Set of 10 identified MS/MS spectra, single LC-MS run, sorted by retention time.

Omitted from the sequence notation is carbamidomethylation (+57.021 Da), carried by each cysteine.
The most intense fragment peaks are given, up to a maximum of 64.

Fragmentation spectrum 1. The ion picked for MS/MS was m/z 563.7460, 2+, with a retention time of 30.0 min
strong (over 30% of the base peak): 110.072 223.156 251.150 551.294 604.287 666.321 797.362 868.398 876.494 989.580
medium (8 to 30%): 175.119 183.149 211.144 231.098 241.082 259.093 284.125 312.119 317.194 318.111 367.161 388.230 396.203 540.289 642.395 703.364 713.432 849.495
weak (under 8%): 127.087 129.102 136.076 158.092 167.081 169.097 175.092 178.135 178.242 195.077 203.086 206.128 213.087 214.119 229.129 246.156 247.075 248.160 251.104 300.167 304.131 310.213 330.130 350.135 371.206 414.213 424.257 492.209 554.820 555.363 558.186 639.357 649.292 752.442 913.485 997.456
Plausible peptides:
1. EEAMDYAAAR, probability 99%
Ion assignments: 175.119 -> y1; 246.156 -> y2; 317.194 -> y3; 388.230 -> y4; 551.294 -> y5; 666.321 -> y6; 797.362 -> y7; 868.398 -> y8; 259.093 -> b2; 330.130 -> b3; 158.092 -> y1-NH3; 229.129 -> y2-NH3; 300.167 -> y3-NH3; 371.206 -> y4-NH3; 649.292 -> y6-NH3; 241.082 -> b2-H2O; 312.119 -> b3-H2O; 558.186 -> b5-H2O; 231.098 -> a2; 175.092 -> internal AM-CO; 203.086 -> internal AM; 214.119 -> internal AAA; 247.075 -> internal MD; 318.111 -> internal AMD; 350.135 -> internal DYA; 136.076 -> Imm-Y
Likely interfering peptide: HLYASPVLAR (2+), giving 251.150 -> b2; 414.213 -> b3; 555.363 -> y5; 642.395 -> y6; 713.432 -> y7; 876.494 -> y8; 989.580 -> y9

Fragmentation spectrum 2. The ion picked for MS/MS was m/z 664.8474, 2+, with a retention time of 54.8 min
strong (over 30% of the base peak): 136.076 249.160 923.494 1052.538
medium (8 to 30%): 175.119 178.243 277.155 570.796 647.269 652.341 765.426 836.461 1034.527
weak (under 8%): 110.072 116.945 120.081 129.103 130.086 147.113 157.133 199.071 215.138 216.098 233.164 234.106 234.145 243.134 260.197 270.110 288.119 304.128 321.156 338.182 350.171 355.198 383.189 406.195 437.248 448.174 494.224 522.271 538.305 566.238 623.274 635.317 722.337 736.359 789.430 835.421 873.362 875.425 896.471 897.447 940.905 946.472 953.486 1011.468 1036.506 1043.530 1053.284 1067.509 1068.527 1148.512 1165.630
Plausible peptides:
1. YIESAINTVYR, probability 99%
Ion assignments: 175.119 -> y1; 338.182 -> y2; 437.248 -> y3; 652.341 -> y5; 765.426 -> y6; 836.461 -> y7; 923.494 -> y8; 1052.538 -> y9; 1165.630 -> y10; 277.155 -> b2; 406.195 -> b3; 321.156 -> y2-NH3; 635.317 -> y5-NH3; 1034.527 -> y9-H2O; 249.160 -> a2; 215.138 -> internal IE-CO; 216.098 -> internal NT; 243.134 -> internal IE; 270.110 -> internal ESA-H2O; 288.119 -> internal ESA; 136.076 -> Imm-Y

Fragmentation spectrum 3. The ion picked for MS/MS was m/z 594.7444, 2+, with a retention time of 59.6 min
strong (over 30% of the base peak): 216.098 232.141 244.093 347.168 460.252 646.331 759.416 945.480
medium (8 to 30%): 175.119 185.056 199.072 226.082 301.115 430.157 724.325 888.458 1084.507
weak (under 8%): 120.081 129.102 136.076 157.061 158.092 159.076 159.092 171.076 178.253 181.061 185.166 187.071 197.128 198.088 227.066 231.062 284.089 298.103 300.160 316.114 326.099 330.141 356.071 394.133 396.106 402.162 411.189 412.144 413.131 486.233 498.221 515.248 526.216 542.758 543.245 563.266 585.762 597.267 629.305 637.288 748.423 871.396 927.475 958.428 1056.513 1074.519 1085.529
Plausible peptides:
1. DDSFSADEFR, probability 90%
Ion assignments: 175.119 -> y1; 724.325 -> y6; 871.396 -> y7; 958.428 -> y8; 231.062 -> b2; 158.092 -> y1-NH3; 120.081 -> Imm-F
Likely interfering peptide: NEGEIWLDGR (2+), giving 232.141 -> y2; 244.093 -> b2; 301.115 -> b3; 347.168 -> y3; 430.157 -> b4; 460.252 -> y4; 543.245 -> b5; 646.331 -> y5; 759.416 -> y6; 888.458 -> y7; 945.480 -> y8; 1074.519 -> y9

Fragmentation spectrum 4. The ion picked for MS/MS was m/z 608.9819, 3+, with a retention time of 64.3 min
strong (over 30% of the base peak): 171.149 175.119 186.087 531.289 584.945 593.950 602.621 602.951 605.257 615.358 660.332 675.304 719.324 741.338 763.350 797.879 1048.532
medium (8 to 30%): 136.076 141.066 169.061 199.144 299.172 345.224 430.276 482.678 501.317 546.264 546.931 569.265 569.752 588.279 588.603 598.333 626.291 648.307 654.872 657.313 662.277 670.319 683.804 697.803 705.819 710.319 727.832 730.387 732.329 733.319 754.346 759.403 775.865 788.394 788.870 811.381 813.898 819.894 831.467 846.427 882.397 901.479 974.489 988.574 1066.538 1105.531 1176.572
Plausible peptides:
1. VVEIAHAMGASVEGELGR, probability 99%
Ion assignments: 175.119 -> y1; 345.224 -> y3; 531.289 -> y5; 660.332 -> y6; 759.403 -> y7; 846.427 -> y8; 974.489 -> y10; 1105.531 -> y11; 1176.572 -> y12; 657.313 -> y13^2+; 813.898 -> y16^2+; 199.144 -> b2; 1066.538 -> b11; 648.307 -> y13-H2O^2+; 1048.532 -> b11-H2O; 788.394 -> b16-H2O^2+; 171.149 -> a2

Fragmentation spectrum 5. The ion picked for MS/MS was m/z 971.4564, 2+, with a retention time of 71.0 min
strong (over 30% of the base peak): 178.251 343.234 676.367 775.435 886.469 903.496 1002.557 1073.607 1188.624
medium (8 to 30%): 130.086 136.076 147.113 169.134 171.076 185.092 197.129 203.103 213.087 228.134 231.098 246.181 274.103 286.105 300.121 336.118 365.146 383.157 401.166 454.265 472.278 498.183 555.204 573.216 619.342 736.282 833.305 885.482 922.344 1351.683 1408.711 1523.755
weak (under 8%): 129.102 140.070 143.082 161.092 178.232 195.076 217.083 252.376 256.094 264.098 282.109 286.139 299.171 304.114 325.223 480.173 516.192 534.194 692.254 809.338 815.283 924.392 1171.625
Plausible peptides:
1. ETSTDGYDAVQVGFEPVK, probability 99%
Ion assignments: 147.113 -> y1; 246.181 -> y2; 343.234 -> y3; 472.278 -> y4; 619.342 -> y5; 676.367 -> y6; 775.435 -> y7; 903.496 -> y8; 1002.557 -> y9; 1073.607 -> y10; 1188.624 -> y11; 1351.683 -> y12; 1408.711 -> y13; 1523.755 -> y14; 231.098 -> b2; 129.102 -> y1-H2O; 130.086 -> y1-NH3; 325.223 -> y3-H2O; 454.265 -> y4-H2O; 885.482 -> y8-H2O; 886.469 -> y8-NH3; 213.087 -> b2-H2O; 300.121 -> b3-H2O; 401.166 -> b4-H2O; 516.192 -> b5-H2O; 573.216 -> b6-H2O; 736.282 -> b7-H2O; 922.344 -> b9-H2O; 203.103 -> a2; 169.134 -> internal PV-CO; 197.129 -> internal PV; 217.083 -> internal TD; 228.134 -> internal VQ; 256.094 -> internal TDG-H2O; 274.103 -> internal TDG; 286.105 -> internal STD-H2O; 286.139 -> internal DAV; 299.171 -> internal AVQ; 304.114 -> internal STD; 336.118 -> internal DGY; 136.076 -> Imm-Y

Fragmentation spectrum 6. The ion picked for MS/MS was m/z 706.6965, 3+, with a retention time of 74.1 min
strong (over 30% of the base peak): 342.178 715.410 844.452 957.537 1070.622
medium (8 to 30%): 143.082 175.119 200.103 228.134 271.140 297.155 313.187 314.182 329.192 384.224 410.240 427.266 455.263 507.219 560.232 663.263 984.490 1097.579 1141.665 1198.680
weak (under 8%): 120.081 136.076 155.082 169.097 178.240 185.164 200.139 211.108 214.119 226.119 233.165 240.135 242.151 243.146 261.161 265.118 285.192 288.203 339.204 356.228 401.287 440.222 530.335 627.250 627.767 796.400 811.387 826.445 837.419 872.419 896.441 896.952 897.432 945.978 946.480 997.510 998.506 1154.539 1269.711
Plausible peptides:
1. VQVAVNSDAHIFSSVGNFAR, probability 90%
Ion assignments: 175.119 -> y1; 837.419 -> y8; 984.490 -> y9; 1097.579 -> y10; 811.387 -> y15^2+; 896.441 -> y17^2+; 945.978 -> y18^2+; 228.134 -> b2; 211.108 -> b2-NH3; 200.139 -> a2; 120.081 -> Imm-F; 946.480 -> y18^2+ iso1
Likely interfering peptide: AAAGAILEGQELLR (2+), giving 143.082 -> b2; 214.119 -> b3; 271.140 -> b4; 288.203 -> y2; 342.178 -> b5; 401.287 -> y3; 455.263 -> b6; 715.410 -> y6; 844.452 -> y7; 957.537 -> y8; 1070.622 -> y9; 1141.665 -> y10; 1198.680 -> y11; 1269.711 -> y12

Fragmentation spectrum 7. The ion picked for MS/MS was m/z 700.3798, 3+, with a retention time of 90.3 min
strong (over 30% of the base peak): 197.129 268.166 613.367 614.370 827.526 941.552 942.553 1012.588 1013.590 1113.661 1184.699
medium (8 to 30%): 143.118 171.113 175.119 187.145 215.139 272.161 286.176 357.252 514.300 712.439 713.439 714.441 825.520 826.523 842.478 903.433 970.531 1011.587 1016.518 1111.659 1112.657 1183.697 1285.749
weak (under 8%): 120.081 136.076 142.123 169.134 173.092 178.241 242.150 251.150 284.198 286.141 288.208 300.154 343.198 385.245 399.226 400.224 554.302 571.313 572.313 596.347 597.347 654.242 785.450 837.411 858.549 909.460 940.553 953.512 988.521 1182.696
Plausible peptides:
1. REDQAVFGIIQGGTIPELR, probability 90%
Ion assignments: 175.119 -> y1; 288.208 -> y2; 514.300 -> y4; 785.450 -> y7; 842.478 -> y8; 970.531 -> y9; 903.433 -> b8; 1016.518 -> b9; 400.224 -> y3-NH3; 953.512 -> y9-NH3; 988.521 -> a9; 120.081 -> Imm-F

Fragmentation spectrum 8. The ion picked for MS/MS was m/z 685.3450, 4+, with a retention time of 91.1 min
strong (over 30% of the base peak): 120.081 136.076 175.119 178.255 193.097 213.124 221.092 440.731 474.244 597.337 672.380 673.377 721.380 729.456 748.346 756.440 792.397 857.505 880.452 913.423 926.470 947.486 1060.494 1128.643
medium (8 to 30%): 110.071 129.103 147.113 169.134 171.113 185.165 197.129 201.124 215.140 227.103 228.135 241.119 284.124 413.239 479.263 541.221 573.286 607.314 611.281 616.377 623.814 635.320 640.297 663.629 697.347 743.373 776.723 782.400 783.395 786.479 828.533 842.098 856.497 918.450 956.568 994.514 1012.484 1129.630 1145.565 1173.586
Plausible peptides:
1. HDIIQNAYGYGLFTGGLGIHYGSER, probability 90%
Ion assignments: 175.119 -> y1; 611.281 -> y5; 748.346 -> y6; 918.450 -> y8; 1145.565 -> y11; 573.286 -> y11^2+; 623.814 -> y12^2+; 697.347 -> y13^2+; 782.400 -> y15^2+; 479.263 -> b4; 607.314 -> b5; 792.397 -> b7; 1012.484 -> b9; 783.395 -> b22^3+; 228.135 -> internal GGL; 110.071 -> Imm-H; 120.081 -> Imm-F; 136.076 -> Imm-Y

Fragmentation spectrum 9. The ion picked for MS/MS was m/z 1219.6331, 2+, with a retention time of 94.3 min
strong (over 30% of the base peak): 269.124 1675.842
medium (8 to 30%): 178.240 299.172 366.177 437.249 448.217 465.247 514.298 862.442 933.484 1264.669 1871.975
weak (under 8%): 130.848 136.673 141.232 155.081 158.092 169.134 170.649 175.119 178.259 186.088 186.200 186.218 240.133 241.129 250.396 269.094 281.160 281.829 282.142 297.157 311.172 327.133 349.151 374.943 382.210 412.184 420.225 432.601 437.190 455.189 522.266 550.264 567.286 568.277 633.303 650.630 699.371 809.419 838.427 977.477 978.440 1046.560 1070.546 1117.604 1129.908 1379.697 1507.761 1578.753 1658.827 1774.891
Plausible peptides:
1. NALPGNPVPAQDFALAYGQPLER, probability 99%
Ion assignments: 175.119 -> y1; 514.298 -> y4; 699.371 -> y6; 862.442 -> y7; 933.484 -> y8; 1046.560 -> y9; 1117.604 -> y10; 1264.669 -> y11; 1379.697 -> y12; 1507.761 -> y13; 1675.842 -> y15; 838.427 -> y15^2+; 1774.891 -> y16; 1871.975 -> y17; 1070.546 -> y20^2+; 186.088 -> b2; 299.172 -> b3; 567.286 -> b6; 1658.827 -> y15-NH3; 281.160 -> b3-H2O; 282.142 -> b3-NH3; 550.264 -> b6-NH3; 158.092 -> a2; 155.081 -> internal PG; 269.124 -> internal PGN; 297.157 -> internal PAQ; 311.172 -> internal NPV; 349.151 -> internal YGQ; 366.177 -> internal PGNP; 382.210 -> internal LPGN; 412.184 -> internal PAQD; 465.247 -> internal PGNPV

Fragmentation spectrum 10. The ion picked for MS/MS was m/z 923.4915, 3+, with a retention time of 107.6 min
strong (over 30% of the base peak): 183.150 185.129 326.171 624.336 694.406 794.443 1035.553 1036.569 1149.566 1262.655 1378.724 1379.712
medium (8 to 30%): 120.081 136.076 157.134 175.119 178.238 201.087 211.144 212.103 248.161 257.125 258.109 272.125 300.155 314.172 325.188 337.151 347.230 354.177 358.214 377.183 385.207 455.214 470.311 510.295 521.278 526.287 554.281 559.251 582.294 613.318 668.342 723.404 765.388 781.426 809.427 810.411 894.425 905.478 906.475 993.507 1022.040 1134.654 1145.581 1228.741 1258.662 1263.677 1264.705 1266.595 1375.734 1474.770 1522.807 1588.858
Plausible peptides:
1. IAEALDIPIFYFLLNPEDHSPVVR, probability 99%
Ion assignments: 175.119 -> y1; 470.311 -> y4; 694.406 -> y6; 809.427 -> y7; 1149.566 -> y10; 1262.655 -> y11; 1375.734 -> y12; 1522.807 -> y13; 1022.040 -> y17^2+; 185.129 -> b2; 314.172 -> b3; 385.207 -> b4; 613.318 -> b6; 157.134 -> a2; 272.125 -> internal AEA; 300.155 -> internal ALD; 325.188 -> internal LNP; 326.171 -> internal DIP; 358.214 -> internal PIF; 521.278 -> internal PIFY; 668.342 -> internal PIFYF; 781.426 -> internal PIFYFL; 120.081 -> Imm-F; 136.076 -> Imm-Y

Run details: This sample is of Moorella thermoacetica ATCC 39073 origin. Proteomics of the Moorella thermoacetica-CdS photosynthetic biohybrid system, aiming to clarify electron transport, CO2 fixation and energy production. The sample was digested using trypsin. Fragmentation by HCD; spectra measured on Orbitrap Fusion Lumos.